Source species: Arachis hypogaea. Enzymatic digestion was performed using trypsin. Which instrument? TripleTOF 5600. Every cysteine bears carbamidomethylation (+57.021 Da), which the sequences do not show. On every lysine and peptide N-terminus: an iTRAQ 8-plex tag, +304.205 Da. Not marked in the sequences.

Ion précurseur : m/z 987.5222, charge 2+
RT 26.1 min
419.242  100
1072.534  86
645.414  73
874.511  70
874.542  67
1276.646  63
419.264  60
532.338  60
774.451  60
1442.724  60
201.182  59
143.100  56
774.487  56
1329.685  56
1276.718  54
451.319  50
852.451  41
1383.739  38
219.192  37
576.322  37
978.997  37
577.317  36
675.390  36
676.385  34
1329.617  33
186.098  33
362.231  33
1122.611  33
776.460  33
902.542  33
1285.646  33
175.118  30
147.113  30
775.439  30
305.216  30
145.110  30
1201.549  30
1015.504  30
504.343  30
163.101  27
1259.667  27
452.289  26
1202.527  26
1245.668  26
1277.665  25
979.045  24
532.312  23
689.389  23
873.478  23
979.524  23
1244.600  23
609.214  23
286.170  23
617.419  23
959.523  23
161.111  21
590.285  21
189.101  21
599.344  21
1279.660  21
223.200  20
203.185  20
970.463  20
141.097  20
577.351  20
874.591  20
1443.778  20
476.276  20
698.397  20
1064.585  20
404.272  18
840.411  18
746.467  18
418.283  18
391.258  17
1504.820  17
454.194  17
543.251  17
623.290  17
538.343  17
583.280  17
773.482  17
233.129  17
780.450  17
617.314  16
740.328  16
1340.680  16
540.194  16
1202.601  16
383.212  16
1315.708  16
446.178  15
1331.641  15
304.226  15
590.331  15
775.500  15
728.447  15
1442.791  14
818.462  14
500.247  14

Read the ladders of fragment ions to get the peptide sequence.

With m/z 987.5222 and charge 2+, the precursor has a neutral mass of 1973.030 Da.

y series | from C-terminus | start H2O + H+ (19.018):
y1 175.118: +156.100 = R
y? 476.276: +301.158 = an unassigned stretch
y? 590.331: +114.055 = N
y? 689.389: +99.058 = V
y? 852.451: +163.062 = Y
y? 1015.504: +163.053 = Y
y? 1072.534: +57.030 = G
y? 1329.617: +257.083 = a gap, perhaps C(+57.02) + P, or E + Q
Remaining mass between the last y ion and MH+: 644.42 = an unassigned stretch

Start at 1.007 (a proton) and follow the b series from the N-terminus:
b2 532.338: +531.331 = a gap, perhaps A + R, or L/I + N, or Q + V, after taking off the terminal +304.21
b3 645.414: +113.076 = L/I
b4 773.482: +128.068 = Q
b5 902.542: +129.060 = E
b7 1122.611: +220.069 = a gap, perhaps G + Y

These steps get as far as [531.331 Da]LQEGYYVN[301.158 Da]R, leaving the gaps open. L is written for L/I.

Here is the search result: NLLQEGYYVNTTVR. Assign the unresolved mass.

(itraq8)-NL weighs 531.332, for the gap of 531.331.
TTV weighs 301.164, for the gap of 301.158.
Total: 1973.052 Da calculated, 1973.030 Da from the precursor.

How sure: 0.99
Ion assignments: y1 175.118; y4 476.276; y5 590.331; y6 689.389; y7 852.451; y8 1015.504; y9 1072.534; y11 1329.617; y12 1442.724; b2 532.338; b3 645.414; b4 773.482; b5 902.542; b6 959.523; b7 1122.611; b8 1285.646; a1 391.258; a2 504.343; a3 617.419; precursor-NH3++ 978.997